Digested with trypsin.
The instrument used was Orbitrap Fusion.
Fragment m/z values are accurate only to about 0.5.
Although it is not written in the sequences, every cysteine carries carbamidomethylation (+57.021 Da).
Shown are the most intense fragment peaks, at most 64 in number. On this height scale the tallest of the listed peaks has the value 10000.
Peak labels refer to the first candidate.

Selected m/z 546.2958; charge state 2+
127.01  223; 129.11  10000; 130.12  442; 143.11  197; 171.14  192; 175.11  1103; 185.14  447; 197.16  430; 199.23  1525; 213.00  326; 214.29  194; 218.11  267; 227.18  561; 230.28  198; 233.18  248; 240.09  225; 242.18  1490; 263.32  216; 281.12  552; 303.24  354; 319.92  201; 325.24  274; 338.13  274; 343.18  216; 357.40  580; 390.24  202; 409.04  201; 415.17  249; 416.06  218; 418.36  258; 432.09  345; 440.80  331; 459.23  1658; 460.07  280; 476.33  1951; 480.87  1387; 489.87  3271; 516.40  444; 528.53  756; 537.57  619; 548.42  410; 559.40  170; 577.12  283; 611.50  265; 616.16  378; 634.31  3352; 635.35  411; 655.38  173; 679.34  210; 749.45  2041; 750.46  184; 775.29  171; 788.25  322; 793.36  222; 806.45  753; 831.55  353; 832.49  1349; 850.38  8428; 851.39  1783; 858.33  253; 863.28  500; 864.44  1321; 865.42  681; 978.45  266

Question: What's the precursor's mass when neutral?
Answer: Using (m/z − 1.00728) × 2, the mass is 1090.577 Da.

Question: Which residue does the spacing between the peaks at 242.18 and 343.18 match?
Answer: Taking the difference yields 101.00, in agreement with threonine (T), residue mass 101.05.

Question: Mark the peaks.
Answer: 175.11 -> y1, 242.18 -> b2, 325.24 -> b3-H2O, 343.18 -> b3, 459.23 -> y4-NH3 or b9²⁺, 476.33 -> y4, 480.87 -> y9-H2O²⁺, 489.87 -> y9²⁺, 634.31 -> y6, 635.35 -> y6 iso1, 749.45 -> y7, 750.46 -> y7 iso1, 850.38 -> y8, 851.39 -> y8 iso1, 978.45 -> y9

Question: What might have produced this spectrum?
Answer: IKTDGTPGFR
Assignment confidence: near certain
Other candidates: none

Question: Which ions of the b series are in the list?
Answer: b2 and b3.